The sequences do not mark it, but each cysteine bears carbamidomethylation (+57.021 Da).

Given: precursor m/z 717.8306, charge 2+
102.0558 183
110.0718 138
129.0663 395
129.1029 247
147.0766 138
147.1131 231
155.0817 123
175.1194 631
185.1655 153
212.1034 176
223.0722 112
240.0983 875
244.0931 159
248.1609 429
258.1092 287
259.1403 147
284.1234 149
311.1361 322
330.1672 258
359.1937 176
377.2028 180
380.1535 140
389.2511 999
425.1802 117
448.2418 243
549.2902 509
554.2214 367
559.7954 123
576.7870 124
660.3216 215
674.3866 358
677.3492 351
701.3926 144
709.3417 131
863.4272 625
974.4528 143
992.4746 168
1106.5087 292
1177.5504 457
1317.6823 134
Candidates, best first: {"EQANEWQTAETK": "99%"}
Modifications: none
Chemical formula: C60H91N17O24
Error: +3.0 ppm
Cleavages seen: 10 of 11
Source protein: Uncharacterized protein (SMACR_01977, A0A8S8ZPR4)
Location: 373-384
Organism: Sordaria macrospora
Order not shown by the fragments: E1-Q2
Ions assigned: 240.0983: b2-H2O; 863.4272: y7; 549.2902: y5; 1177.5504: y10; 248.1609: y2; 554.2214: b5-H2O; 677.3492: y6; 311.1361: b3-H2O; 1106.5087: y9; 258.1092: b2; 129.1029: y1-H2O; 448.2418: y4; 147.1131: y1; 660.3216: y6-NH3; 102.0558: a1; 377.2028: y3; 359.1937: y3-H2O; 992.4746: y8; 244.0931: int NE; 974.4528: y8-H2O; 425.1802: b4-H2O

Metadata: Sample source (organism): Sordaria macrospora. Conditions of this sample: material: mycelium; medium: Sordaria Westergaard's medium with 50 nM biotin and 40 mg/L arginine; time: 4 days growth; treatment: biotin boost 10 µM, 30 min; extract: biotin affinity purification (Strep-Tactin). enzyme=trypsin. Data acquired on Q Exactive HF. Fragments with a clear isotope pattern were recalculated as singly charged ions.